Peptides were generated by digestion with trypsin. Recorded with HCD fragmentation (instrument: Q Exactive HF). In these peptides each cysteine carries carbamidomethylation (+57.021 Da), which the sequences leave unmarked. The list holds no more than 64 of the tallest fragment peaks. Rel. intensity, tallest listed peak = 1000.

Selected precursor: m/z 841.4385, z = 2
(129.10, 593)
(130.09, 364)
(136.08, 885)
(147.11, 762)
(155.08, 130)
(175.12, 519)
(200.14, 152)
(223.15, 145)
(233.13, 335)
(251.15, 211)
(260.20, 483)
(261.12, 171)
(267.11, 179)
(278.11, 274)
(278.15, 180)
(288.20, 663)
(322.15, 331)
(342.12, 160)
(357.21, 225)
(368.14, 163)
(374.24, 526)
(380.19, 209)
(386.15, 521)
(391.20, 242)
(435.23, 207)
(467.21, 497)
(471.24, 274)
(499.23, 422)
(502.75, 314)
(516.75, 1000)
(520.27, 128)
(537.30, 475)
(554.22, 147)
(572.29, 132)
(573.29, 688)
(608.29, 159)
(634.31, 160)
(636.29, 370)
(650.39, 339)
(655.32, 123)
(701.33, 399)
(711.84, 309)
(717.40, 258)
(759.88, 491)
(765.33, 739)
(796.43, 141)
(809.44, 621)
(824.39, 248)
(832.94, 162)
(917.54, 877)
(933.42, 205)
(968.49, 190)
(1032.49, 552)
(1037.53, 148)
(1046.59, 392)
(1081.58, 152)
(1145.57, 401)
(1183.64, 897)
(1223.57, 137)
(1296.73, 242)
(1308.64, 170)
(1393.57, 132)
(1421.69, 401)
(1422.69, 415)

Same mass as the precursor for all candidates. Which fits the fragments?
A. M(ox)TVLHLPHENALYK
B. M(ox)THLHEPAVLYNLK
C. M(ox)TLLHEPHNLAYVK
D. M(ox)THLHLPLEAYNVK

Best fit: B
The b and y ions that match come to 2 for A, 22 for B, 2 for C and 8 for D.

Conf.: 98%
Matched peaks:
147.11: y1
260.20: y2
374.24: y3
537.30: y4
650.39: y5
917.54: y8
1046.59: y9
1183.64: y10
1296.73: y11
717.40: y12(2+)
386.15: b3
499.23: b4
636.29: b5
765.33: b6
933.42: b8
467.21: b8(2+)
1032.49: b9
516.75: b9(2+)
1145.57: b10
573.29: b10(2+)
1308.64: b11
711.84: b12(2+)
129.10: y1-18
130.09: y1-17
357.21: y3-17
520.27: y4-17
322.15: b3-64
368.14: b3-18
435.23: b4-64
572.29: b5-64
701.33: b6-64
968.49: b9-64
1081.58: b10-64
759.88: b13-17(2+)
471.24: a4
608.29: a5
809.44: prec-64(2+)
223.15: internal HL-28
251.15: internal HL
267.11: internal HE
278.11: internal YN
380.19: internal LHE
391.20: internal LYN
136.08: immonium Y